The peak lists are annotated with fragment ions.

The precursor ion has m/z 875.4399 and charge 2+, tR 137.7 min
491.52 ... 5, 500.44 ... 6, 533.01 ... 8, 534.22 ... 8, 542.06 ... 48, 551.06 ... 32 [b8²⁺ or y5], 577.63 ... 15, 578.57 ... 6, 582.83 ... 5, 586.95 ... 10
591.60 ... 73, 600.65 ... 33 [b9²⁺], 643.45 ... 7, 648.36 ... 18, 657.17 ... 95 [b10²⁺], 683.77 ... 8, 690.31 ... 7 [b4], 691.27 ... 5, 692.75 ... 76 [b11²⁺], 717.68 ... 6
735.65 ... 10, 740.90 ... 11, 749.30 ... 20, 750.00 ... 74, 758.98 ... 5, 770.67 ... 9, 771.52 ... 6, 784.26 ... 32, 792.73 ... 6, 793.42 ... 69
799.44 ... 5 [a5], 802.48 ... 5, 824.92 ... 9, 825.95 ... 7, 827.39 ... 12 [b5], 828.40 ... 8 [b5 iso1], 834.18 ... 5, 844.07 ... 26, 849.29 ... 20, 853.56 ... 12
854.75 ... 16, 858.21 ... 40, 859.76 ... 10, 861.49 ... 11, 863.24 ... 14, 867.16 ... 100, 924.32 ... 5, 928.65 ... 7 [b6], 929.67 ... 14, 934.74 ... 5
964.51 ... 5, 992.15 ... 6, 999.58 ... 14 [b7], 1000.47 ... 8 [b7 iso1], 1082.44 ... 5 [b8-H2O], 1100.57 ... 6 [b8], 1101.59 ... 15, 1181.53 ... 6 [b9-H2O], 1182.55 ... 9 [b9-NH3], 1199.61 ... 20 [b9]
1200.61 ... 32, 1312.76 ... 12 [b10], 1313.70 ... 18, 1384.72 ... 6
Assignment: (tmt)-NSVC(cam)HTATVIANSF
Confidence: 99%
Formula: C72[13C]4H121N20[15N]O24S | Precursor mass error: -3.8 ppm | Matched intensity: 30% | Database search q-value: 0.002 | Protein: 26S proteasome non-ATPase regulatory subunit 1 (Psmd1, O88761) | Protein positions: 362-375 | Species: Rattus norvegicus | Specificity: one end was not made by the enzyme

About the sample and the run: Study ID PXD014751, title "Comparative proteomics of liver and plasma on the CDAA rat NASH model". Biological source: Rattus norvegicus. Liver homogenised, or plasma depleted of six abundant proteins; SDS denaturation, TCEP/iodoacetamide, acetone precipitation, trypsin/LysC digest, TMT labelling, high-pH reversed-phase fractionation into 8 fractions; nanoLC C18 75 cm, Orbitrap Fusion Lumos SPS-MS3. Digestion protease: trypsin. Spectra from Orbitrap Fusion Lumos, fragmentation method CID. Fragment m/z values are accurate only to about 0.5.